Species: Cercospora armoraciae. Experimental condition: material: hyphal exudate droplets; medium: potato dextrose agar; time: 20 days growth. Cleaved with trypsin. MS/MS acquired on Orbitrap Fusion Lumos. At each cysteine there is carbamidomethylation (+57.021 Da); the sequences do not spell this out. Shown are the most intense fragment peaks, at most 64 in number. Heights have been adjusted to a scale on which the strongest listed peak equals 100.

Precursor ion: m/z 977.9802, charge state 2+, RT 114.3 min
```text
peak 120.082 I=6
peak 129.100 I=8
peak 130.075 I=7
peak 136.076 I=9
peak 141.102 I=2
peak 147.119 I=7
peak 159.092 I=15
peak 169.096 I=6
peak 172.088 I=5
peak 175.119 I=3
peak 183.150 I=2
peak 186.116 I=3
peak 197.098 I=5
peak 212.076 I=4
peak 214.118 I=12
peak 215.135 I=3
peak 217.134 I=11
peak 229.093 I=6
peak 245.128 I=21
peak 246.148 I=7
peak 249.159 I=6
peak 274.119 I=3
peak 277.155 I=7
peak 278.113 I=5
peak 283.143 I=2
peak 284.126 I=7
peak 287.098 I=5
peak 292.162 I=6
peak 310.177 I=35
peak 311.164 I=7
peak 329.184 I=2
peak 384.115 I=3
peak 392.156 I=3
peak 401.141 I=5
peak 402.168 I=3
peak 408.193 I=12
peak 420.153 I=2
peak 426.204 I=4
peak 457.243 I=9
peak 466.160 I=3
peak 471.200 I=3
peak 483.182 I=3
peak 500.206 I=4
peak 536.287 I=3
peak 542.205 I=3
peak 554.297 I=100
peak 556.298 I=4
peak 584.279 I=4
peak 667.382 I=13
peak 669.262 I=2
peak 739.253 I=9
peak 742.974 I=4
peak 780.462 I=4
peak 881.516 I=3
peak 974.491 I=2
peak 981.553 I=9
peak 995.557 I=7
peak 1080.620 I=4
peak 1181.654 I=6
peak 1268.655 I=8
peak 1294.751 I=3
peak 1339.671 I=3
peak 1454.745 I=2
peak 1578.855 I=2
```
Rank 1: VNDGDWSWNTLLPFYK (probable)
PTMs: none
Molecular formula: C93H127N21O26
Calculated mass: 1953.9261 Da
Bond coverage: 10 of 15
Precursor neutral mass: 1953.946 Da
Order not shown by the fragments: V1-N2, D3-D5, S7-W8, Y15-K16
Interpreted peaks: 120.082 F immonium | 136.076 Y immonium | 159.092 W immonium | 214.118 b2 | 217.134 internal PF-CO | 245.128 internal PF | 274.119 internal WS | 287.098 internal NDG | 310.177 y2 | 329.184 internal NTL | 408.193 internal PFY | 457.243 y3 | 483.182 b5-H2O | 536.287 y4-H2O | 554.297 y4 | 667.382 y5 | 669.262 b6-H2O | 780.462 y6 | 881.516 y7 | 995.557 y8 | 1268.655 y10 | 1454.745 y11